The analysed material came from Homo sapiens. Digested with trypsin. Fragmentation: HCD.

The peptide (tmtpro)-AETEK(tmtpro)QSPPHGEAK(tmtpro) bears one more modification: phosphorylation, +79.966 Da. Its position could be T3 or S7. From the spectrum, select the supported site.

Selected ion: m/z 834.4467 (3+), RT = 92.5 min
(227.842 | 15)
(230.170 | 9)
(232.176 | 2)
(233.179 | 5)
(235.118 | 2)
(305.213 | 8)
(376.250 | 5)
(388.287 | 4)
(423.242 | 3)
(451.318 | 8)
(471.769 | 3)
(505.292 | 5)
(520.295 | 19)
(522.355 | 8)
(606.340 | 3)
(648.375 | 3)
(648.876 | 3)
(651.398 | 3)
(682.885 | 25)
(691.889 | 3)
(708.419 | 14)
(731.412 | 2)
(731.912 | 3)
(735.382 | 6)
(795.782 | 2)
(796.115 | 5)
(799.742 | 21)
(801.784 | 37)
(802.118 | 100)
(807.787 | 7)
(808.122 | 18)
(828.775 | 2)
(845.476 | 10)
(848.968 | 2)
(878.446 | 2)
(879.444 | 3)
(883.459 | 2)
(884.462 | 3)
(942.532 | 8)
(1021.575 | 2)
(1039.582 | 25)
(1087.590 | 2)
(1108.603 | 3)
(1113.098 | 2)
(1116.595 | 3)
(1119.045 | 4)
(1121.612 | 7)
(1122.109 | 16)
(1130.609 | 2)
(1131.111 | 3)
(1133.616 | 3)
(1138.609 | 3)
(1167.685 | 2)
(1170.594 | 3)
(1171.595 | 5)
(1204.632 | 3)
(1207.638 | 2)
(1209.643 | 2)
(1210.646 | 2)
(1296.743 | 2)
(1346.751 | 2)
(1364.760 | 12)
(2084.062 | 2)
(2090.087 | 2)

The evidence from b3 at 606.340, b6++ at 648.375 and b4 at 735.382 fits S7 and not T3. So it is S7: (tmtpro)-AETEK(tmtpro)QS(ph)PPHGEAK(tmtpro).

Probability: 99%
Peaks accounted for: {"y1": 451.318, "y2": 522.355, "y3": 651.398, "y4": 708.419, "y5": 845.476, "y5++": 423.242, "y6": 942.532, "y6++": 471.769, "y7": 1039.582, "y7++": 520.295, "b1": 376.250, "b2": 505.292, "b3": 606.340, "b4": 735.382, "b5": 1167.685, "b6++": 648.375, "y7-H2O": 1021.575, "y8-H3PO4": 1108.603, "b7-H3PO4": 1364.760, "b7-H3PO4++": 682.885, "b8-H3PO4++": 731.412, "prec-H3PO4+++": 801.784, "prec-NH3+++": 828.775, "int(PH)": 235.118, "whole tag": 305.213, "b6++ M+1": 648.876, "b8-H3PO4++ M+1": 731.912, "prec-H3PO4+++ M+1": 802.118}